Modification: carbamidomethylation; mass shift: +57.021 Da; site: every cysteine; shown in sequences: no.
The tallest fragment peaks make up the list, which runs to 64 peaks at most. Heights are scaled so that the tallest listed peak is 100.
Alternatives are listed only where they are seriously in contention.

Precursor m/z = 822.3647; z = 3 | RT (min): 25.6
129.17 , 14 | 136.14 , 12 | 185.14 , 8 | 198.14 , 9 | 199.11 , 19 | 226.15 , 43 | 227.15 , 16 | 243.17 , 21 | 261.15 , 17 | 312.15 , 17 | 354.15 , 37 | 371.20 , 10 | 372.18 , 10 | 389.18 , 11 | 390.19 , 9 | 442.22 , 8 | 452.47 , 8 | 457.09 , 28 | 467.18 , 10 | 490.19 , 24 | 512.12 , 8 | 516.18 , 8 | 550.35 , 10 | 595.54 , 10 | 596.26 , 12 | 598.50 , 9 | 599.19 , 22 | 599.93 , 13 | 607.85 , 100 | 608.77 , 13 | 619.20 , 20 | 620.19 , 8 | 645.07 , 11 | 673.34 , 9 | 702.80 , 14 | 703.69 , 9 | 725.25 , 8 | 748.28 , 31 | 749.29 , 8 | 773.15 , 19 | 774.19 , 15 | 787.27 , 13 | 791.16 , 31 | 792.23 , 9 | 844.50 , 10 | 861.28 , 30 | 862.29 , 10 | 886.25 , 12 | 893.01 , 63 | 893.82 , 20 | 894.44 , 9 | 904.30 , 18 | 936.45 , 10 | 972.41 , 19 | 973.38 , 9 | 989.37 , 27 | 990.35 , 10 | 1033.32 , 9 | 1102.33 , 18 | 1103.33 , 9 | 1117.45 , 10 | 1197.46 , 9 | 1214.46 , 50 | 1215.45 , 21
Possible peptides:
- QTEDMGELESMPQQLEETQNK	very high, 99%
PTMs: none; Explained intensity: 53%; Cleavages seen: 13 of 20; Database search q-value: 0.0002; Source protein: Protein claret segregational (ncd, P20480); Position in protein: 216-236; Protein's organism: Drosophila melanogaster
Labelled peaks:
261.15 → y2
389.18 → y3
457.09 → b4-NH3
490.19 → y4
607.85 → y10^2
619.20 → y5
620.19 → y5 M+1
645.07 → b6-NH3
673.34 → y11^2
748.28 → y6
749.29 → y6 M+1
773.15 → b7-H2O
791.16 → b7
792.23 → b7 M+1
861.28 → y7
862.29 → y7 M+1
886.25 → b8-H2O
904.30 → b8
972.41 → y8-NH3
973.38 → y8-NH3 M+1
989.37 → y8
990.35 → y8 M+1
1033.32 → b9
1102.33 → b10-H2O
1103.33 → b10-H2O M+1
1117.45 → y9
1197.46 → y10-NH3
1214.46 → y10
1215.45 → y10 M+1

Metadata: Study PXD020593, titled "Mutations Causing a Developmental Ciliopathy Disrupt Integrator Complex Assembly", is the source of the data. Species listed for the study: Drosophila melanogaster and Homo sapiens. Proteins were proteolysed with trypsin. The data come from Orbitrap Fusion. MS2 resolution: low (0.5 m/z tolerance).